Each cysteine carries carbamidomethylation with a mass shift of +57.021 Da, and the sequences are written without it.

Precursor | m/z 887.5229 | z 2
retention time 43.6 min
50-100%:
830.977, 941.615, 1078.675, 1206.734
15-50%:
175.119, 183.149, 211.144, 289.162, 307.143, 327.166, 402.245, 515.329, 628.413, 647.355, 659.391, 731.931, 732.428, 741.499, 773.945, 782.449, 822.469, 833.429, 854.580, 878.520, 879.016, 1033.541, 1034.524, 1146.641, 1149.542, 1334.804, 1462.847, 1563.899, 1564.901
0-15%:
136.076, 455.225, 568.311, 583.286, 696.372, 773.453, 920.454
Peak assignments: {"y1": 175.119, "y2": 289.162, "y3": 402.245, "y4": 515.329, "y5": 628.413, "y6": 741.499, "y7": 854.580, "y8": 941.615, "y9": 1078.675, "y10": 1206.734, "y11": 1334.804, "y13": 1462.847, "y13 2+": 731.931, "y14": 1563.899, "y14 2+": 782.449, "y15 2+": 830.977, "b2": 211.144, "b6": 568.311, "b7": 696.372, "b8": 833.429, "b9": 920.454, "b10": 1033.541, "b11": 1146.641, "y11-NH3 2+": 659.391, "y14-H2O 2+": 773.453, "y14-NH3 2+": 773.945, "y15-NH3 2+": 822.469, "a2": 183.149, "precursor-H2O 2+": 878.520, "precursor-NH3 2+": 879.016, "internal PTGA": 327.166, "internal PTGAQ": 455.225, "internal PTGAQQ": 583.286, "y13 2+ isotope": 732.428, "y14 isotope": 1564.901}
Possible sequences:
* LPTGAQQHSILLLLNR - 99%
Molecular formula: C79H136N24O22
Theoretical neutral mass: 1773.0261 Da
Precursor error: +2.9 ppm
Explained intensity: 92%
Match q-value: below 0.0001
Source protein: General transcription factor 3C polypeptide 1 (GTF3C1, Q12789)
Position in protein: 231-246
Precursor neutral mass: 1773.031 Da
Residues the ladder does not order: G4-A5

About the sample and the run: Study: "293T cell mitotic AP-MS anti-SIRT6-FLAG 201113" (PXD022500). The biological source of the sample is Homo sapiens. Sample conditions: strain: HEK293T; material: cells; treatment: paclitaxel (mitotic arrest); time: mitosis; medium: DMEM with 10% fetal bovine serum; extract: anti-FLAG immunoprecipitation, in-gel digest. Proteins were cut into peptides with trypsin. Fragment spectra were generated by HCD and measured on Q Exactive HF.